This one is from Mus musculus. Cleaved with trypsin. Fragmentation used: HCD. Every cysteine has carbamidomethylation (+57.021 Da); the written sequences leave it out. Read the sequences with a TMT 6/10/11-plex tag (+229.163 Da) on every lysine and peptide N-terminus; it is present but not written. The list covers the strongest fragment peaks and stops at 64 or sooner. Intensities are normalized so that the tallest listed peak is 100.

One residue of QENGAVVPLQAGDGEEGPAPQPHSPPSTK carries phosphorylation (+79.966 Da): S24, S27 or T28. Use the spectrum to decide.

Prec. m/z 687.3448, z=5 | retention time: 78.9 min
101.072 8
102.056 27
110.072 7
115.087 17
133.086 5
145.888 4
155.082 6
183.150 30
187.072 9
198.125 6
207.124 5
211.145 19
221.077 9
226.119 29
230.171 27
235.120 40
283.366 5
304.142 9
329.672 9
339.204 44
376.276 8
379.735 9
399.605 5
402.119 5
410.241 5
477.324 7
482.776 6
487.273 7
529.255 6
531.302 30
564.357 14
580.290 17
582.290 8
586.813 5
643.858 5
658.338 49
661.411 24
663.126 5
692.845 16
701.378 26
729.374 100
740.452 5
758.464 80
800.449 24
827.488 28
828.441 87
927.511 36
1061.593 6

The answer is S24, corresponding to QENGAVVPLQAGDGEEGPAPQPHS[+79.9663]PPSTK. A fit to y3 at 564.357, y4 at 661.411 and y5 at 758.464 is obtained with S24 and not with S27. y3 at 564.357, y4 at 661.411 and y5 at 758.464: consistent with S24, not with T28.

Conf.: 99%
Fragment ions:
ion	m/z
imm. Q	101.072
imm. E	102.056
imm. H	110.072
internal GP	155.082
internal PL-CO	183.150
internal GE	187.072
internal PQ-CO	198.125
internal PH-CO	207.124
internal PL	211.145
internal PQ	226.119
intact tag	230.171
internal PH	235.120
internal PLQ	339.204
y1	376.276
y5 2+	379.735
internal PHS[+79.9663]	402.119
internal PLQA	410.241
y2	477.324
y7-H3PO4 2+	482.776
b2	487.273
y8-H3PO4 2+	531.302
y3	564.357
y8 2+	580.290
internal PLQAGD	582.290
y10-H3PO4 2+	643.858
b4	658.338
y4	661.411
y10 2+	692.845
a5	701.378
b5	729.374
y5-H2O	740.452
y5	758.464
a6	800.449
y6-H3PO4	827.488
b6	828.441
b7	927.511
y8-H3PO4	1061.593